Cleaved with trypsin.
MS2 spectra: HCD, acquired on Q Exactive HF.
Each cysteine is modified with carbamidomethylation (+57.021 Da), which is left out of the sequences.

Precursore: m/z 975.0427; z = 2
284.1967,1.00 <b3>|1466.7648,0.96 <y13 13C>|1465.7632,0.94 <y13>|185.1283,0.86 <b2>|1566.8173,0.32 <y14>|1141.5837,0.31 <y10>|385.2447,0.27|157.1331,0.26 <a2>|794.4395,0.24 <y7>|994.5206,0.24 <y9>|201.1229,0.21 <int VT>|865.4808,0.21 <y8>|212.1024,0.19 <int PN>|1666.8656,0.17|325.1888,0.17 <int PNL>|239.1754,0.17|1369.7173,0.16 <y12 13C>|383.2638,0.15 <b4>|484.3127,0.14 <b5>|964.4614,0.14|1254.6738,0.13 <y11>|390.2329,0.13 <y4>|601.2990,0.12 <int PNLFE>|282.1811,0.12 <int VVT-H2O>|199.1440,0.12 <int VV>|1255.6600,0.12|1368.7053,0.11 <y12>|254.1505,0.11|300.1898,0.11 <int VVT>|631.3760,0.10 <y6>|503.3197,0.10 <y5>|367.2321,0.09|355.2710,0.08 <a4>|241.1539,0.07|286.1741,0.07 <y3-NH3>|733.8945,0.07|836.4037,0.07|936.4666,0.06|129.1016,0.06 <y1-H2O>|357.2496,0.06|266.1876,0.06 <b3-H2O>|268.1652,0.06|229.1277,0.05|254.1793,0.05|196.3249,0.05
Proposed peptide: ALVVTPNLFEAYQLSGVK
Confidence in the match: confident, 99%
Mods: none
Monoisotopic mass: 1948.0670 Da
Precursor error: +2.0 ppm
Explained intensity: 83%
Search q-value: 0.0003